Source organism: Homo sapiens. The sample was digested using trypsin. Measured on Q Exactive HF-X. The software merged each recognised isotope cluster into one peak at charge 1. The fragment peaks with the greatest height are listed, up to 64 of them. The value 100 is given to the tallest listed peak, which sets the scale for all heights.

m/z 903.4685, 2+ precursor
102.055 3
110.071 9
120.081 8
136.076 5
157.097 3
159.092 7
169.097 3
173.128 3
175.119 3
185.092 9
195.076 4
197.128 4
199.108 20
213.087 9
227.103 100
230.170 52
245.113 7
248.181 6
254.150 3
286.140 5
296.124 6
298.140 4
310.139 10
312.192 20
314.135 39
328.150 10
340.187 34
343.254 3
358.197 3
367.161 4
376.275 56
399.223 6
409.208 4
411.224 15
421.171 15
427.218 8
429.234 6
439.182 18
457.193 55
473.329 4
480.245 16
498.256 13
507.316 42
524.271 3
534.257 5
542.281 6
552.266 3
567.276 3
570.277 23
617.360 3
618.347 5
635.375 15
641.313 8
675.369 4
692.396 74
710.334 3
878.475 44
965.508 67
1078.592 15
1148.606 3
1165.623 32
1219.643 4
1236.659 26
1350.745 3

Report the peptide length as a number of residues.
The peptide is 14 residues long.

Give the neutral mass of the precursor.
Taking the proton mass 1.00728 off the m/z and then multiplying by 2 gives 1804.922 Da.

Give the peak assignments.
376.275 y1
507.316 y2
635.375 y3
692.396 y4
878.475 y5
965.508 y6
1078.592 y7
1165.623 y8
1236.659 y9
675.369 y10²⁺
328.150 b3
457.193 b4
570.277 b5
641.313 b6
617.360 y3-H2O
618.347 y3-NH3
1148.606 y8-NH3
1219.643 y9-NH3
213.087 b2-H2O
310.139 b3-H2O
439.182 b4-H2O
552.266 b5-H2O
710.334 b7-H2O
542.281 a5
157.097 int SP-CO
185.092 int SP
199.108 int PE-CO
227.103 int PE
296.124 int SPE-H2O
314.135 int SPE
340.187 int PEI
411.224 int PEIA
427.218 int SPEI
498.256 int PEIAS
102.055 E immonium
159.092 W immonium
230.170 intact tag

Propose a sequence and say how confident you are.
[Acetyl]-TSPEIASLSWGQMK[TMT6plex]
Estimated confidence: secure, 99%

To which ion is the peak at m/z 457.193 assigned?
Identity of m/z 457.193: b4 - the first 4 residues (TSPE), charge 1+.

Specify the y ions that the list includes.
y1, y2, y3, y4, y5, y6, y7, y8, y9 and y10.

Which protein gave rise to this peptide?
Mth938 domain-containing protein (AAMDC, Q9H7C9), residues 2 to 15.